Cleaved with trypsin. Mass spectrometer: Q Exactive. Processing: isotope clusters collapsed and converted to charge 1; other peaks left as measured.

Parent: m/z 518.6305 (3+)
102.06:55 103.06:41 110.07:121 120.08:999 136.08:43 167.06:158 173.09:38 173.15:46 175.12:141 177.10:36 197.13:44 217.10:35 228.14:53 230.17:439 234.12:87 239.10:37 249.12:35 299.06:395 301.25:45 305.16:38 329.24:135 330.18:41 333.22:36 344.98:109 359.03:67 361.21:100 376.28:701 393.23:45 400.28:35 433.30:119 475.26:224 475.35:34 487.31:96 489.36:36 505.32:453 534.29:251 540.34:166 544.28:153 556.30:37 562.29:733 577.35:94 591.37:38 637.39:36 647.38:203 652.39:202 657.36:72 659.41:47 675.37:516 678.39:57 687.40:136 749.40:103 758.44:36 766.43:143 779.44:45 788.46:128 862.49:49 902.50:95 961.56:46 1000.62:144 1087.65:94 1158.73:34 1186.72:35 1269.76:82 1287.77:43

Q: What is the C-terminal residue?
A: It is lysine (K).

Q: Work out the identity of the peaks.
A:
y(1) +K[+229.1629]	376.28
y(2) +E	505.32
y(3) +F	652.39
y(4) +N	766.43
b(1) +[+229.1629]-M	361.21
b(2) +N	475.26
b(3) +S	562.29
b(4) +L	675.37
b(5) +L	788.46
b(6) +N	902.50
y(2)-H2O	487.31
y(4)-NH3	749.40
y(5)-NH3	862.49
b(3)-H2O	544.28
b(4)-H2O	657.36
a(1)	333.22
a(3)	534.29
a(4)	647.38
internal LN	228.14
imm. E	102.06
imm. F	120.08
intact tag	230.17

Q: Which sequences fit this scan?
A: [+229.1629]-MNSLLNFEK[+229.1629] - secure, 99%

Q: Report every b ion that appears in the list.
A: b1, b2, b3, b4, b5 and b6.

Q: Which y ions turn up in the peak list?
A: y1, y2, y3 and y4.